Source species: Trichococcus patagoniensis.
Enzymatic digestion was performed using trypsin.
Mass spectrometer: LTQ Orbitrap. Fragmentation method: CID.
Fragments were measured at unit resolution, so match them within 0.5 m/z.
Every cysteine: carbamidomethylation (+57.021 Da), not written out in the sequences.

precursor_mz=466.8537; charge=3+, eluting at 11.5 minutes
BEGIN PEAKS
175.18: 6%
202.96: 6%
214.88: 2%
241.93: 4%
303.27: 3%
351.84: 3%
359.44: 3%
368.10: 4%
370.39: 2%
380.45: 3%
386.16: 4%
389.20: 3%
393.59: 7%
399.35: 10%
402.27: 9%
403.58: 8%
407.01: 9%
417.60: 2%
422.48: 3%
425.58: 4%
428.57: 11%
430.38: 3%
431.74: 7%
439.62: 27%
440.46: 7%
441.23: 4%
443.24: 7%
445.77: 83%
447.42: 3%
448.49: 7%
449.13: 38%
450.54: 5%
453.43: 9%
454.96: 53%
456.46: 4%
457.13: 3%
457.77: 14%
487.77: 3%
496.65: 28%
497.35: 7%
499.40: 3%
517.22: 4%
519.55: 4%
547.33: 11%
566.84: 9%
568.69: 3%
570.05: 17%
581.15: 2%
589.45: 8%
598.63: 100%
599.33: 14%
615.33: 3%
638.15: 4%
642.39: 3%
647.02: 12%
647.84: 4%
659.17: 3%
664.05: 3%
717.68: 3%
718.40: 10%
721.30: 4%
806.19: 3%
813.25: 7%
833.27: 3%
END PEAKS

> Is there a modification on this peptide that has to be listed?
Yes. To report: oxidation on M4 and oxidation on M7.

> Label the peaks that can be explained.
202.96 is b2, 399.35 is y3, 403.58 is y6^2+, 407.01 is b4, 428.57 is y11^3+, 453.43 is y7^2+, 496.65 is y8^2+, 570.05 is y9^2+, 598.63 is y10^2+, 659.17 is y5, 806.19 is y6

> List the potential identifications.
DSGM(+15.99)SVM(+15.99)EMSHR (confidence 85%) or DSGM(+15.99)SVMEM(+15.99)SHR (confidence 10%)
These differ only in where the modification sits.

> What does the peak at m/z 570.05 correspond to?
The peak at m/z 570.05 is assigned to y9^2+, which represents the last 9 residues (MSVMEMSHR), charge 2+.